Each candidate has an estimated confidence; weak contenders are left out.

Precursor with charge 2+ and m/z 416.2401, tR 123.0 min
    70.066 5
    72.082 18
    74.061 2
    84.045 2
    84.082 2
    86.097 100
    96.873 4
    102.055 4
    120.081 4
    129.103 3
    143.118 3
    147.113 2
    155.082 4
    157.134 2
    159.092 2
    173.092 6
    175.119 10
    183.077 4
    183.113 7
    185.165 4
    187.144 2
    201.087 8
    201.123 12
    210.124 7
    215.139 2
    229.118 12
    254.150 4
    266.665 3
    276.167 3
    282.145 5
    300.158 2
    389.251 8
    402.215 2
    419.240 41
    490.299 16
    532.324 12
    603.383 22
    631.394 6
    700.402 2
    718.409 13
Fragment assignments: {"y1": 175.119, "y3": 419.240, "y4": 532.324, "y4^2": 266.665, "y5": 631.394, "b2": 201.087, "b3": 300.158, "y3-17": 402.215, "b2-18": 183.077, "b3-18": 282.145, "a1": 102.055, "a2": 173.092, "Imm-P": 70.066, "Imm-V": 72.082, "Imm-E-18": 84.045, "Imm-L/I": 86.097, "Imm-F": 120.081}
Plausible peptides: {"EAVLPFR": "very high"}
Formula: C39H62N10O10 | Monoisotopic mass: 830.4650 Da | Matched intensity: 63% | Precursor neutral mass: 830.466 Da | Order taken from the database: E1-A2, P5-F6

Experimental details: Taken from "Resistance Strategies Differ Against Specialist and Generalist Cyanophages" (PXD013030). The sample: organism: Synechococcus; treatment: cyanophage infection. The peptides come from proteins digested with trypsin. Fragmentation by HCD; spectra measured on Q Exactive.